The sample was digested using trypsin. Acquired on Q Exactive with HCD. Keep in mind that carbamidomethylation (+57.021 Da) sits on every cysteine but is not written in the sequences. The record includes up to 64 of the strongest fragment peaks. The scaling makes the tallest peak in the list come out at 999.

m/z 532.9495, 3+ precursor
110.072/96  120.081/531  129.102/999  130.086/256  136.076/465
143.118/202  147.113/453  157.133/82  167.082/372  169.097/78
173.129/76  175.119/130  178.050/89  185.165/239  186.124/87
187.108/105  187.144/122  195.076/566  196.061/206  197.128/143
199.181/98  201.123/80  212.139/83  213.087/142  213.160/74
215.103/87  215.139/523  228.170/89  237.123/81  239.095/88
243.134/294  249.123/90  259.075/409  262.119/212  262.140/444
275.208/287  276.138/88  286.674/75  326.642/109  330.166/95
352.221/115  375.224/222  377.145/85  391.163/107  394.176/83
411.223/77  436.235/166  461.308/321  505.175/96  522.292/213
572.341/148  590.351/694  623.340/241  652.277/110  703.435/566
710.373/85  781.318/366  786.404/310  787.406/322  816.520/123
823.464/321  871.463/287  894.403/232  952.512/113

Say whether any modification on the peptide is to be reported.
Yes. Modification entry: oxidation on M1.

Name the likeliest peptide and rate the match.
M[Oxidation]KNFDELLESVKK
ID confidence: very high, 99%
Lower-ranked matches: none close

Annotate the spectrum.
147.11,y(1)+
275.21,y(2)+
461.31,y(4)+
590.35,y(5)+
703.44,y(6)+
352.22,y(6)++
816.52,y(7)+
276.14,b(2)+
652.28,b(5)+
326.64,b(5)++
781.32,b(6)+
391.16,b(6)++
894.40,b(7)+
129.10,y(1)-H2O+
130.09,y(1)-NH3+
572.34,y(5)-H2O+
286.67,y(5)-H2O++
212.14,b(2)-CH4SO+
330.17,internal LES
377.15,internal NFD
120.08,F immonium

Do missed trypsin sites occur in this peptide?
Missed cleavage count: 2; located after K2 and K12.

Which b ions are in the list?
b2, b5, b6 and b7.

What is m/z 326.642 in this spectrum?
The ion b(5)++ accounts for m/z 326.642: the first 5 residues (MKNFD), charge 2+.